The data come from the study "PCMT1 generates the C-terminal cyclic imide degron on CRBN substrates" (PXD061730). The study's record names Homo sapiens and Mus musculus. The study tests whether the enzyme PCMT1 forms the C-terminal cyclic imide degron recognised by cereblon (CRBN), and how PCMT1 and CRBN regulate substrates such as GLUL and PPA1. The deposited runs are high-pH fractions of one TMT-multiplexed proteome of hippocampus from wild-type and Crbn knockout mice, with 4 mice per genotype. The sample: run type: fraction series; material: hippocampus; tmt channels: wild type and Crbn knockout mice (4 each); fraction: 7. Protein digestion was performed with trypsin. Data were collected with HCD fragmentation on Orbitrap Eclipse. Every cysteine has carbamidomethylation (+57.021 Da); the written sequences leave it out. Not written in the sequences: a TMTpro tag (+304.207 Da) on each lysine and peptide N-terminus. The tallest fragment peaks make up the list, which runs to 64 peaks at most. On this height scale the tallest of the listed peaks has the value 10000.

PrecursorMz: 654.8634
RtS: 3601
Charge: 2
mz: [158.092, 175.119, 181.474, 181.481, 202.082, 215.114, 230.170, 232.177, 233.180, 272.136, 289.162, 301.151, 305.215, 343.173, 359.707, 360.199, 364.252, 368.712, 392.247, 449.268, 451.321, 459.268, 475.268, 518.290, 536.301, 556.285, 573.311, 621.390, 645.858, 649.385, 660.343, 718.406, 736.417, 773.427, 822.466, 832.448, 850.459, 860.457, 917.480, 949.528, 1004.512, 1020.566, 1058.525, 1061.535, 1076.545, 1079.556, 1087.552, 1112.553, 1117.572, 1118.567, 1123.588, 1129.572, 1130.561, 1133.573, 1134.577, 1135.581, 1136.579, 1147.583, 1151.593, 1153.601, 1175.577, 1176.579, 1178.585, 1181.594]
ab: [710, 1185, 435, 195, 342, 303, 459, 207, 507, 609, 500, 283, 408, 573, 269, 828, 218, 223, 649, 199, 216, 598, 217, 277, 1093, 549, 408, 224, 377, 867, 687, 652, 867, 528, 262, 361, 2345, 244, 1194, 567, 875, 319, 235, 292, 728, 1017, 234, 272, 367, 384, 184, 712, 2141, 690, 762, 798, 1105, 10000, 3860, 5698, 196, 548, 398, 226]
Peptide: SGSLSNVAGGR [0.99]
PTMs: only the fixed ones; Elemental formula: C47[13C]7H94N16[15N]2O19; Calculated mass: 1307.7118 Da; Share of listed intensity explained: 37%; Cleavages seen: 9 of 10; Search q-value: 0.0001; Source protein: Caskin-1 (Caskin1, Q6P9K8); Location: 388-398; Species: Mus musculus; Observed mass: 1307.712 Da; Residues the ladder does not order: none
Identified fragments:
158.092: y1-NH3+
175.119: y1+
215.114: y2-NH3+
272.136: y3-NH3+
289.162: y3+
301.151: internal SNV
305.215: whole tag
343.173: y4-NH3+
360.199: y4+
364.252: a1+
392.247: b1+
449.268: b2+
459.268: y5+
518.290: b3-H2O+
536.301: b3+
556.285: y6-NH3+
573.311: y6+
621.390: a4+
645.858: p-H2O++
649.385: b4+
660.343: y7+
718.406: b5-H2O+
736.417: b5+
773.427: y8+
822.466: a6+
832.448: b6-H2O+
850.459: b6+
860.457: y9+
917.480: y10+
949.528: b7+
1020.566: b8+
1117.572: b10-NH3+
1118.567: b10-NH3+ 13C